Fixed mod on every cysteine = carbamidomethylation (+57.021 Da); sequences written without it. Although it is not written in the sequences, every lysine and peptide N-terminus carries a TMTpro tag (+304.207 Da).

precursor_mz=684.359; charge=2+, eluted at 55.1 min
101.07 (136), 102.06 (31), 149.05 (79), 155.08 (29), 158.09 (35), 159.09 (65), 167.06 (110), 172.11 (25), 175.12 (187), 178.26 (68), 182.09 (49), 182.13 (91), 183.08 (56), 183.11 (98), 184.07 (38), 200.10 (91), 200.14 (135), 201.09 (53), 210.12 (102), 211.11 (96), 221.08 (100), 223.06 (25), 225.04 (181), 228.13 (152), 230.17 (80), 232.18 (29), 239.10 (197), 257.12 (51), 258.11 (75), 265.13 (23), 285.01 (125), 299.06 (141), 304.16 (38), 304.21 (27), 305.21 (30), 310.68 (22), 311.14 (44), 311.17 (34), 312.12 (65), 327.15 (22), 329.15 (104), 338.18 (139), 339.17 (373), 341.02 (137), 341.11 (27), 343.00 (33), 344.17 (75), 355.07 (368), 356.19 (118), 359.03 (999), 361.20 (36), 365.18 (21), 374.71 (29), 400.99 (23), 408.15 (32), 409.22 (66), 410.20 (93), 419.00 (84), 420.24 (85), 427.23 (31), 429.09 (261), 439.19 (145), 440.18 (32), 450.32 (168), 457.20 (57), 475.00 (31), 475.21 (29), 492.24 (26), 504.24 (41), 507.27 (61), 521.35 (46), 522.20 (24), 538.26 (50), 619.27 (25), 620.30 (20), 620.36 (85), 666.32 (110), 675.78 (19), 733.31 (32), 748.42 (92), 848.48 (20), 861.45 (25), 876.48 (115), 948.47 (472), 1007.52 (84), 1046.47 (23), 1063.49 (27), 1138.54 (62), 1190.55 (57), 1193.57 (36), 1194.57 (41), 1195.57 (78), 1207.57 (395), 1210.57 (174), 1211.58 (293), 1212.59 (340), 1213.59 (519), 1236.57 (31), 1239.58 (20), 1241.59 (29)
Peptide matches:
#1 DSLQQMWR	90%
Modifications: only the fixed ones
Elemental formula: C53[13C]7H95N15[15N]2O17S
Calculated monoisotopic mass: 1366.6988 Da
Explained intensity: 17%
Cleavages seen: 7 of 7
Taxon: Mus musculus
Measured neutral mass: 1366.703 Da
Order not shown by the fragments: none
Labelled peaks: 175.12 (y1), 361.20 (y2), 492.24 (y3), 620.30 (y4), 861.45 (y6), 948.47 (y7), 420.24 (b1), 507.27 (b2), 620.36 (b3), 748.42 (b4), 876.48 (b5), 1007.52 (b6), 158.09 (y1-17), 344.17 (y2-17), 475.21 (y3-17), 848.48 (a5), 101.07 (imm(Q)), 159.09 (imm(W)), 305.21 (tag ion)

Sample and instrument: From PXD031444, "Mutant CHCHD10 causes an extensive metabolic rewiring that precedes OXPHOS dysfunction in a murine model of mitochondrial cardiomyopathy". The sample was sourced from Mus musculus. Sample conditions: material: heart. Digestion enzyme: trypsin. Spectra were acquired by HCD fragmentation; the instrument was Orbitrap Fusion Lumos.